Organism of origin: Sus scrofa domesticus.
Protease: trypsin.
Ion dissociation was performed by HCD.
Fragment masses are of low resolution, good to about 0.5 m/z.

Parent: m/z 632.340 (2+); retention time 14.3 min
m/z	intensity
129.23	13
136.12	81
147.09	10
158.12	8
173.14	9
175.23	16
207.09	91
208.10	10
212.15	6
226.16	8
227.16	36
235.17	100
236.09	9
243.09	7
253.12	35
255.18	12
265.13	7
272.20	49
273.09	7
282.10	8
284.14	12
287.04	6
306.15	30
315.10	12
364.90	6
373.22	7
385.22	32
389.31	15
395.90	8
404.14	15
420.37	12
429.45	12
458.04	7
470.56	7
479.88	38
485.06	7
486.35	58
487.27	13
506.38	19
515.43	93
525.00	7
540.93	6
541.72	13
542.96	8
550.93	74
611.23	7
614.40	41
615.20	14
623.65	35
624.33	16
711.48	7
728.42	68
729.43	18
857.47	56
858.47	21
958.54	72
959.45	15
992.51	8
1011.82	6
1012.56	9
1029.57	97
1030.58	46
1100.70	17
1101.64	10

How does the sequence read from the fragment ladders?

The 2+ precursor ion, m/z 632.340, has neutral mass 1262.665 Da.

For the y series, read from the C-terminus and start from water plus a proton (19.018):
y1 175.23: +156.21 = R
y2 272.20: +96.97 = P
y3 385.22: +113.02 = L/I
y4 486.35: +101.13 = T
y5 614.40: +128.05 = K/Q
y6 728.42: +114.02 = N
y7 857.47: +129.05 = E
y8 958.54: +101.07 = T
y9 1029.57: +71.03 = A
y10 1100.70: +71.13 = A
Taking the last y ion from MH+ leaves 162.97 = Y

b series, read from the N-terminus, starting from a proton (1.007):
b2 235.17: +234.16 = a gap that fits A + Y, or F + S, or H + P, or M(+15.99) + S (order open)
b3 306.15: +70.98 = A
b? 992.51: +686.36 = residues left unassigned
Whole peptide (MH+, less water) minus the last b ion: 253.15 = a gap that fits P + R (order open)

The matched sequence, YAATENKTLPR, has a theoretical mass of 1262.662 Da. Note that the steps do not separate L from I or K from Q.

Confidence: almost certain
Fragment ions: y1 +R = 175.23 | y2 +P = 272.20 | y3 +L = 385.22 | y4 +T = 486.35 | y5 +K = 614.40 | y6 +N = 728.42 | y6(2+) = 364.90 | y7 +E = 857.47 | y7(2+) = 429.45 | y8 +T = 958.54 | y8(2+) = 479.88 | y9 +A = 1029.57 | y9(2+) = 515.43 | y10 +A = 1100.70 | y10(2+) = 550.93 | b2 +YA = 235.17 | b3 +A = 306.15 | b9 = 992.51 | y1-17 = 158.12 | y2-17 = 255.18 | y6-17 = 711.48 | y7-18(2+) = 420.37 | y9-17 = 1012.56 | y9-18(2+) = 506.38 | b4-18 = 389.31 | a2 = 207.09 | precursor-18(2+) = 623.65 | y4+i = 487.27 | y5+i = 615.20 | y6+i = 729.43 | y7+i = 858.47 | y8+i = 959.45 | y9+i = 1030.58 | y10+i = 1101.64